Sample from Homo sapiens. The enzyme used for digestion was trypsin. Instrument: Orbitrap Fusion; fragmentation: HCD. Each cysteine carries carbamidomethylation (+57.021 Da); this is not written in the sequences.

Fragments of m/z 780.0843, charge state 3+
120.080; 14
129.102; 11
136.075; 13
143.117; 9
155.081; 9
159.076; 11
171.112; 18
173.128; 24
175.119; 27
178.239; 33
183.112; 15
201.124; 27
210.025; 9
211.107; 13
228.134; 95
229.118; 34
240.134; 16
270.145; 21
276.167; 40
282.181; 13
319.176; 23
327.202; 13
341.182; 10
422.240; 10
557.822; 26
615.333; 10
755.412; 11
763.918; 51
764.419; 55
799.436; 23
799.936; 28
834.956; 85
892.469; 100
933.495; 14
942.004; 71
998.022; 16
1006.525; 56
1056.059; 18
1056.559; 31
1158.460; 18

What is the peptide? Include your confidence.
{"LNVEVDAAPTVDLNRVLNETR": "99%"}

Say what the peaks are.
173.128 [internal TV-CO], 175.119 [y1], 183.112 [internal TV-H2O], 201.124 [internal TV], 211.107 [b2-NH3], 228.134 [b2], 229.118 [internal VE], 240.134 [internal AAP], 270.145 [internal APT], 276.167 [y2], 327.202 [b3], 341.182 [internal AAPT], 557.822 [y9++], 615.333 [y10++], 755.412 [y13-NH3++], 763.918 [y13++], 764.419 [y13++ isotope], 799.436 [y14++], 799.936 [y14++ isotope], 834.956 [y15++], 892.469 [y16++], 933.495 [y17-NH3++], 942.004 [y17++], 1006.525 [y18++], 1056.059 [y19++], 1056.559 [y19++ isotope]

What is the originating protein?
Keratin, type I cuticular Ha1 (KRT31, Q15323), residues 209 to 229.